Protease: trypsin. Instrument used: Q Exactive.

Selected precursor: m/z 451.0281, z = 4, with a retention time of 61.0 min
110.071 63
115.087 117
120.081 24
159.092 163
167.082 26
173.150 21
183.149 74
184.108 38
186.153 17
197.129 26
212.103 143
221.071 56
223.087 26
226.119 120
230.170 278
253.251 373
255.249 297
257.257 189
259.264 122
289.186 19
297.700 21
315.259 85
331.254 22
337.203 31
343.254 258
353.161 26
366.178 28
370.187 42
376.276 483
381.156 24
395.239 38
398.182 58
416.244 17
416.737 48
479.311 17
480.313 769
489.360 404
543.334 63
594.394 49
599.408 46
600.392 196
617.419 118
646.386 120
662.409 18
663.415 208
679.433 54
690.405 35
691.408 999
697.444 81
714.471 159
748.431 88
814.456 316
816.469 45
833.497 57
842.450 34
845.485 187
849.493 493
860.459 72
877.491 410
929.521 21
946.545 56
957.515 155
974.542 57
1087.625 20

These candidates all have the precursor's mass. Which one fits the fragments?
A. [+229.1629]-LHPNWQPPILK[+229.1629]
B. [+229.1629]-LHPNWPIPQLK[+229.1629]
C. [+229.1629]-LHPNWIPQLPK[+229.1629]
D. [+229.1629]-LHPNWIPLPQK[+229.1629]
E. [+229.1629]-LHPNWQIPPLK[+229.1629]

B. How many b and y ions does each candidate match? 7 for A, 11 for B, 8 for C, 8 for D and 7 for E.

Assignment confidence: very strong
Interpreted peaks: 376.276 y1, 489.360 y2, 617.419 y3, 714.471 y4, 343.254 b1, 480.313 b2, 289.186 b3++, 691.408 b4, 877.491 b5, 974.542 b6, 1087.625 b7, 599.408 y3-H2O, 600.392 y3-NH3, 697.444 y4-NH3, 337.203 b4-H2O++, 860.459 b5-NH3, 957.515 b6-NH3, 315.259 a1, 663.415 a4, 849.493 a5, 946.545 a6, 184.108 int PN-CO, 212.103 int PN, 226.119 int PQ, 398.182 int PNW, 110.071 imm(H), 159.092 imm(W), 230.170 tag ion